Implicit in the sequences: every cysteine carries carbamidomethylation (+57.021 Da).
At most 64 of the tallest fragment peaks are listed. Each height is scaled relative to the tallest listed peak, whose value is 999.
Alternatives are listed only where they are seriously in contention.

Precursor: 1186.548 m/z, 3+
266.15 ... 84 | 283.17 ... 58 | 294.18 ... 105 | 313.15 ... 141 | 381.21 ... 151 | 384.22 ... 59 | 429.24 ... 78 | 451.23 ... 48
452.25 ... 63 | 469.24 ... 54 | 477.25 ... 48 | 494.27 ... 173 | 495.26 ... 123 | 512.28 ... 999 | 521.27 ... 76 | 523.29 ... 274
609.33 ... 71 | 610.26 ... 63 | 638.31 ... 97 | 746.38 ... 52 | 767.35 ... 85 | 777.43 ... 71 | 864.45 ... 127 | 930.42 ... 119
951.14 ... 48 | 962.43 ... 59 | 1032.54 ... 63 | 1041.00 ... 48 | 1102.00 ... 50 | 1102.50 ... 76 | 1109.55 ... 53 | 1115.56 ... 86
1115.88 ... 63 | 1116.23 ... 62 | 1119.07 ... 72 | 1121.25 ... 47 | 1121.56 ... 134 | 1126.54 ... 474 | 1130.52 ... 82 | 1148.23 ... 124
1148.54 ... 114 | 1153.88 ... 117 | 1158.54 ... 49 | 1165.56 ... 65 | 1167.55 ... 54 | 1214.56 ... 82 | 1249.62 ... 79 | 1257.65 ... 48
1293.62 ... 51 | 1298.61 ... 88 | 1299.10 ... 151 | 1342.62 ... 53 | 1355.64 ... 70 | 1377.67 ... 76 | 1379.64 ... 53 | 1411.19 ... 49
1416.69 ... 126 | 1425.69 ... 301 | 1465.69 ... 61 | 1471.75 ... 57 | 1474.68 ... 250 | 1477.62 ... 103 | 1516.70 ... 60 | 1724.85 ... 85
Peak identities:
- y2, 294.18
- y3, 381.21
- y4, 452.25
- y5, 523.29
- y6, 638.31
- y7, 767.35
- y8, 930.42
- y10, 1126.54
- y13, 1477.62
- y19^2+, 1102.00
- y21^2+, 1214.56
- y23^2+, 1298.61
- y27^2+, 1474.68
- b4, 429.24
- b5, 610.26
- b9, 962.43
- b11, 1130.52
- b13, 1355.64
- b19^2+, 1041.00
- y13-H3PO4, 1379.64
- y21-H3PO4^2+, 1165.56
- y23-H3PO4^2+, 1249.62
- y27-H3PO4^2+, 1425.69
- y27-H2O^2+, 1465.69
- b3-H2O, 283.17
- b5-H3PO4, 512.28
- b6-H3PO4, 609.33
- b8-H3PO4, 777.43
- b9-H3PO4, 864.45
- b11-H3PO4, 1032.54
- b13-H3PO4, 1257.65
- b22-H3PO4^2+, 1167.55
- p-H3PO4^3+, 1153.88
- int(PPA), 266.15
- int(PPASPA), 521.27
- y19^2+ M+1, 1102.50
Candidates, best first:
#1 AKTQT[Phospho]PPASPAPQPTEERLPSS[Phospho]PVYEDAASFK - 0.85
#2 AKTQT[Phospho]PPASPAPQPTEERLPS[Phospho]SPVYEDAASFK - 0.10
Too few site-determining ions to place the modification firmly.
Chemical formula: C150H235N39O57P2; Theoretical neutral mass: 3556.6164 Da; Protein: Src substrate cortactin (CTTN, A0A1D5RDP4); Location: 413-444

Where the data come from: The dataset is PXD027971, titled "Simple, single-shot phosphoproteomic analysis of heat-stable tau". The study covers Macaca mulatta and Rattus norvegicus. Experimental condition: material: dorsolateral prefrontal cortex; time: 7 years of age; age group: young; extract: heat-stable fraction, TiO2 phosphopeptide enrichment. Proteins were subjected to digestion with trypsin. What were the spectra measured on? Q Exactive.